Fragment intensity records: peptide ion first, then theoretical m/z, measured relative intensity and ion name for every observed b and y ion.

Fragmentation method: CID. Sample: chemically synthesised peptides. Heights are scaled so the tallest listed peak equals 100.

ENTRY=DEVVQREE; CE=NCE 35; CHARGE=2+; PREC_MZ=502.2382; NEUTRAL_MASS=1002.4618
148.060 <20> y1
245.077 <66> b2
277.103 <7> y2
281.135 <6> y4++
330.669 <3> y5++
344.145 <72> b3
364.190 <5> b6++
380.203 <15> y6++
428.712 <34> b7++
433.204 <43> y3
443.214 <54> b4
444.725 <21> y7++
561.263 <84> y4
571.272 <52> b5
660.331 <100> y5
727.373 <31> b6
759.400 <51> y6
856.416 <41> b7

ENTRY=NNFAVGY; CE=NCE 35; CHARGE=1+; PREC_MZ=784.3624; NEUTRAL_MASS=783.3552
229.093 <2> b2
338.171 <1> y3
376.162 <27> b3
409.208 <3> y4
447.199 <42> b4
546.267 <100> b5
556.277 <8> y5
603.289 <29> b6
670.320 <1> y6

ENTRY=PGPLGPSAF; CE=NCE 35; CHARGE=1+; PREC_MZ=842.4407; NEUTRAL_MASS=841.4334
252.134 <2> b3
324.155 <1> y3
365.218 <14> b4
421.208 <17> y4
422.240 <32> b5
478.230 <29> y5
519.293 <5> b6
591.314 <2> y6
606.325 <12> b7
677.362 <100> b8
688.366 <77> y7
745.388 <15> y8

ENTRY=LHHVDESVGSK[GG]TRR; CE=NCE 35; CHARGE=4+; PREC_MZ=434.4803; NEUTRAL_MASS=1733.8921
175.119 <1> y1
216.638 <1> y3++
251.150 <4> b2
254.484 <1> y5+++
301.656 <34> b5++
306.514 <5> y7+++
335.525 <2> y8+++
366.177 <12> b6++
381.222 <4> y5++
388.209 <10> b3
409.733 <100> y6++
416.881 <2> y10+++
449.904 <14> y11+++
459.227 <34> b8++
487.278 <4> b4
495.590 <15> y12+++
502.783 <49> y8++
520.934 <1> b13+++
541.277 <39> y13+++
567.305 <23> y9++
602.305 <4> b5
624.818 <15> y10++
674.406 <2> y4
731.347 <3> b6
818.379 <4> b7

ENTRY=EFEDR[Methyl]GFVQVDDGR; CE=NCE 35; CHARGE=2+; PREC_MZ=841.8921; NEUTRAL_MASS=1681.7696
277.118 <1> b2
347.167 <63> y3
394.698 <2> y7++
406.161 <3> b3
462.194 <12> y4
468.233 <1> y8++
497.735 <4> b8++
521.188 <1> b4
561.263 <8> y5
561.764 <5> b9++
581.802 <100> y10++
611.299 <4> b10++
639.315 <78> y11++
668.812 <3> b11++
689.321 <15> y6
691.305 <13> b5
703.837 <8> y12++
726.326 <8> b12++
748.326 <4> b6
754.836 <6> b13++
777.371 <79> y13++
788.390 <21> y7
895.394 <4> b7
935.458 <8> y8
992.480 <24> y9
994.463 <12> b8
1122.521 <13> b9
1162.596 <1> y10
1221.590 <17> b10
1336.617 <86> b11
1451.644 <99> b12
1508.665 <10> b13
1553.734 <1> y13

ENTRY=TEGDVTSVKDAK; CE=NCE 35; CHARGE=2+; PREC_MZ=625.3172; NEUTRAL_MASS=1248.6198
218.150 <26> y2
231.098 <11> b2
288.119 <2> b3
333.177 <8> y3
403.146 <13> b4
424.248 <10> y8++
461.272 <15> y4
481.761 <2> y9++
502.214 <12> b5
510.272 <72> y10++
552.264 <2> b11++
560.340 <8> y5
574.793 <17> y11++
603.262 <24> b6
647.372 <16> y6
748.420 <54> y7
789.362 <4> b8
847.488 <34> y8
917.457 <2> b9
962.515 <9> y9
1019.537 <55> y10
1032.484 <100> b10
1103.521 <11> b11

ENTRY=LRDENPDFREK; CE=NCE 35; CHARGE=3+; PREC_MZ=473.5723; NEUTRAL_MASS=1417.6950
147.113 <2> y1
270.192 <5> b2
276.155 <1> y2
290.166 <78> y4++
314.656 <5> b5++
347.680 <2> y5++
363.182 <4> b6++
385.219 <17> b3
396.206 <100> y6++
420.696 <3> b7++
432.257 <8> y3
453.227 <14> y7++
514.262 <22> b4
517.749 <9> y8++
572.281 <5> b9++
575.262 <7> y9++
579.325 <44> y4
628.305 <88> b5
636.802 <33> b10++
653.313 <19> y10++
694.352 <17> y5
791.405 <13> y6
840.385 <38> b7

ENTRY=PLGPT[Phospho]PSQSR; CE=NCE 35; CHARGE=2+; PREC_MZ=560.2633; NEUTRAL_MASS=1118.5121
175.119 <5> y1
211.144 <3> b2
262.151 <2> y2
268.166 <4> b3
378.158 <2> y6++
390.210 <1> y3
426.684 <2> y7++
455.195 <14> y8++
477.242 <3> y4
511.737 <100> y9++
546.232 <8> b5
574.294 <39> y5
730.317 <1> b7
755.308 <2> y6
852.361 <4> y7
909.383 <10> y8
945.408 <2> b9

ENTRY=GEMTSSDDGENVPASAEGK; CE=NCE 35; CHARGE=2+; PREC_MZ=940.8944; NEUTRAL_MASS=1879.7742
333.177 <1> y3
404.214 <2> y4
491.246 <5> y5
562.283 <1> y6
659.336 <100> y7
708.250 <2> b7
758.404 <7> y8
782.342 <3> y16++
823.277 <4> b8
847.862 <5> y17++
872.447 <7> y9
1001.490 <2> y10
1009.341 <3> b10
1058.511 <7> y11
1123.384 <3> b11
1173.538 <4> y12
1222.453 <46> b12
1288.565 <4> y13
1375.597 <5> y14
1390.543 <3> b14
1462.629 <4> y15
1477.575 <2> b15
1548.612 <2> b16
1677.654 <3> b17